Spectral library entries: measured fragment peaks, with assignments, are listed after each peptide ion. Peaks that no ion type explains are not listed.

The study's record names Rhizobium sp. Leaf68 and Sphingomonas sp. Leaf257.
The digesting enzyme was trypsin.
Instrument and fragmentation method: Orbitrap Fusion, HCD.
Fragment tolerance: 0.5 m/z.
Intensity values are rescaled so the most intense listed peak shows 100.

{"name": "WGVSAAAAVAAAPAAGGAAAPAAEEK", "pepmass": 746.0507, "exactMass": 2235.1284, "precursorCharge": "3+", "mass": [244.14,358.43,476.39,605.98,643.34,644.38,645.37,662.33,714.45,715.39,716.25,740.37,785.41,786.44,787.38,813.32,884.57,914.45,971.50,1026.53,1042.50], "h": [19,15,16,66,17,100,24,19,35,48,17,30,18,49,16,28,17,26,63,33,24], "assignment": ["b2","y7^2","y4","y14^2","b7","y6","y6 iso1","b16^2","b8","y7","y7 iso1","precursor-18^3","a9","y8","y8 iso1","b9","b10","y10","y11","b12","y12"]}
Est. probability: 99%